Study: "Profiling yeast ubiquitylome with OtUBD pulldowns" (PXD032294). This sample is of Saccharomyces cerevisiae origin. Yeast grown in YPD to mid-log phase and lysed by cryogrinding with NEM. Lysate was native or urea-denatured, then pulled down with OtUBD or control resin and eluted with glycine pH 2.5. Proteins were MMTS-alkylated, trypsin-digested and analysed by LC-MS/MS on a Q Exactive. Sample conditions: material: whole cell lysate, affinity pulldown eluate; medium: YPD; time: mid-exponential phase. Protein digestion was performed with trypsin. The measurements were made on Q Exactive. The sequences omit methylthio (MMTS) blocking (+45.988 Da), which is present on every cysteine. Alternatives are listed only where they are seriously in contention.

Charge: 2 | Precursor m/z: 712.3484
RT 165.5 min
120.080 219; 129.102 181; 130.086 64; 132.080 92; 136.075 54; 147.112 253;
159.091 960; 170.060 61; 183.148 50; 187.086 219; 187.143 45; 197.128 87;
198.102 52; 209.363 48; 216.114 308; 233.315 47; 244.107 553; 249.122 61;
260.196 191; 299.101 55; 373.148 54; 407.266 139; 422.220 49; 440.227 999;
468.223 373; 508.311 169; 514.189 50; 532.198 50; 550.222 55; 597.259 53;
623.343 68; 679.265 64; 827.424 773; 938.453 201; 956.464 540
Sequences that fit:
1. (-17.03)-QIGWEGFDTFLK, 0.99
Formula: C69H94N14O19; Monoisotopic mass: 1422.6820 Da
Fragment assignments: 120.080 -> immonium F; 129.102 -> y1-H2O; 130.086 -> y1-NH3; 147.112 -> y1; 159.091 -> immonium W; 197.128 -> a2; 216.114 -> internal GW-CO; 244.107 -> internal GW; 249.122 -> internal TF; 260.196 -> y2; 373.148 -> internal GWE; 407.266 -> y3; 440.227 -> a4; 468.223 -> b4; 508.311 -> y4; 597.259 -> b5; 623.343 -> y5; 827.424 -> y7; 938.453 -> y8-H2O; 956.464 -> y8